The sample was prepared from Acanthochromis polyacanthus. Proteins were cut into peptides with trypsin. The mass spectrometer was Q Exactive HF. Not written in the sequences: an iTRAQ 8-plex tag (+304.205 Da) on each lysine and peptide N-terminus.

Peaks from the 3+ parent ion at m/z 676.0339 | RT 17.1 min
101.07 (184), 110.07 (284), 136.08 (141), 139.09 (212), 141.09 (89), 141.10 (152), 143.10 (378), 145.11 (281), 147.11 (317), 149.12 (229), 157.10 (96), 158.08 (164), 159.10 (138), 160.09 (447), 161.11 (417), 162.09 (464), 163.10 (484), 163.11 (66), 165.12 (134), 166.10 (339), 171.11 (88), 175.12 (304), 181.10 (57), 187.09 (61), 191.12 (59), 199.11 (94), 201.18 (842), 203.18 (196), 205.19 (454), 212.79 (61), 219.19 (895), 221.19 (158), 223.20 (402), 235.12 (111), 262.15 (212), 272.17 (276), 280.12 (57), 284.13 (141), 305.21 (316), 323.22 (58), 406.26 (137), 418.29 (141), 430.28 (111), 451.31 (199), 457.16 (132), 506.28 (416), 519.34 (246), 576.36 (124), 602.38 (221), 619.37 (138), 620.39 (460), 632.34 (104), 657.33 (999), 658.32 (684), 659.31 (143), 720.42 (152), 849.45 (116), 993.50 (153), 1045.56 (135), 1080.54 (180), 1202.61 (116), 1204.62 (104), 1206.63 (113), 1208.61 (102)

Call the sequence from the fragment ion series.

The precursor, m/z 676.0339 with charge state 3+, has neutral mass 2025.080 Da.

The y ions, taken from the C-terminus, build up from water plus a proton (19.018):
y1 175.12: +156.10 = R
y2 272.17: +97.05 = P
y4 506.28: +234.11 = a gap, perhaps A + Y, or F + S, or H + P
y5 619.37: +113.09 = L/I
y6 720.42: +101.05 = T
y7 849.45: +129.03 = E
y9 993.50: +144.05 = a gap, perhaps G + S
y10 1080.54: +87.04 = S
y11 1208.61: +128.07 = Q
Mass difference, last y ion to MH+: 817.48 = an unread stretch

b series from the N-terminal end, starting value H+ (1.007):
b1 406.26: +405.25 = T with the terminal +304.21
b2 519.34: +113.08 = L/I
b3 620.39: +101.05 = T

Across the two ladders, b 620.39 to the complement of y 1208.61: 198.09 = a gap, perhaps P + T

Together the steps give TLT<198.09>QS<144.05>ETL<234.11>PR, with each open stretch written as its mass. L stands for leucine or isoleucine, which have the same mass.

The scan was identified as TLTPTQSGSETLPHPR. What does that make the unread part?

PT weighs 198.100, for the gap of 198.09.
GS weighs 144.053, for the gap of 144.05.
PH weighs 234.112, for the gap of 234.11.
Whole peptide: calculated 2025.080 Da, measured 2025.080.

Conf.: 99%
Ion assignments: 175.12 -> y(1), 272.17 -> y(2), 506.28 -> y(4), 619.37 -> y(5), 720.42 -> y(6), 849.45 -> y(7), 993.50 -> y(9), 1080.54 -> y(10), 1208.61 -> y(11), 406.26 -> b(1), 519.34 -> b(2), 620.39 -> b(3), 602.38 -> b(3)-H2O, 101.07 -> imm. Q, 110.07 -> imm. H, 305.21 -> whole tag